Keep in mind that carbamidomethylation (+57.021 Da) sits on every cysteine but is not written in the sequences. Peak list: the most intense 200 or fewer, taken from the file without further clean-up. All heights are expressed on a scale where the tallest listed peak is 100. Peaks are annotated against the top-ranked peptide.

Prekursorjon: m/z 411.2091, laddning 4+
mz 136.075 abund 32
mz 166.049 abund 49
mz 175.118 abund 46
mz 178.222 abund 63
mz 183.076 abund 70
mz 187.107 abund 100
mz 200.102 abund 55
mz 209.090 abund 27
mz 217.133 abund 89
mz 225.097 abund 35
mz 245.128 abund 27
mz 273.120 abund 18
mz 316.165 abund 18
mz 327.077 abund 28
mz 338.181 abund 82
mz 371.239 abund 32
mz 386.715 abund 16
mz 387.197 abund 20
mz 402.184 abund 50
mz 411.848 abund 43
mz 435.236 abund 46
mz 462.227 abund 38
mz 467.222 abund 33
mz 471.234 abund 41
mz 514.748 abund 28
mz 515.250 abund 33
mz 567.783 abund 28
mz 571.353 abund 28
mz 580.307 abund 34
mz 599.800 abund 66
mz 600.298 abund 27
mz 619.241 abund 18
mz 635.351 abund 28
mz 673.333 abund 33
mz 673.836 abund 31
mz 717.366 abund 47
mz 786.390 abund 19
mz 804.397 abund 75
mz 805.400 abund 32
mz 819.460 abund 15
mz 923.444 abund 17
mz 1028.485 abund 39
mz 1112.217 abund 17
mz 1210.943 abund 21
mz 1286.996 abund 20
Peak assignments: 136.08 (imm. Y) | 175.12 (y1) | 183.08 (b2-NH3) | 187.11 (internal VS) | 200.10 (b2) | 217.13 (internal PF-CO) | 225.10 (internal SH) | 245.13 (internal PF) | 316.17 (internal PFA) | 338.18 (y2) | 462.23 (y7-H2O++) | 467.22 (y3) | 471.23 (y7++) | 514.75 (y8++) | 515.25 (y8++ 13C) | 580.31 (y4) | 599.80 (y10++) | 600.30 (y10++ 13C) | 673.33 (y11++) | 673.84 (y11++ 13C) | 717.37 (y5) | 786.39 (y6-H2O) | 804.40 (y6) | 805.40 (y6 13C) | 923.44 (y7-H2O) | 1028.49 (y8)
Sequence: AQPFAVSHSHIEYR (confidence 0.99)
Chemical formula: C74H108N22O21
Precursor error: +0.8 ppm
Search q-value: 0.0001
From protein: Peptidase M20 domain-containing protein 2 (MSMEG_1679, A0QT17)
Position in protein: 161-174
Residues the ladder does not order: A1-Q2, A5-V6

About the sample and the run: Biological source: Mycolicibacterium smegmatis. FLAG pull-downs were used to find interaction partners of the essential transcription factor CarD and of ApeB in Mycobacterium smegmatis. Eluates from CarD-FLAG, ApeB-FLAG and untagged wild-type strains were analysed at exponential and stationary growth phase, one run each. Conditions of this sample: material: cells; genotype: ApeB-FLAG; treatment: anhydrotetracycline induction; dose: 10 ng/mL anhydrotetracycline; time: stationary phase (24 h); medium: Middlebrook 7H9 with 0.2% glycerol and 0.05% Tween 80; extract: anti-FLAG immunoprecipitation eluate. Protease: trypsin. For these measurements the instrument was Orbitrap Fusion Lumos and fragmentation was done by HCD.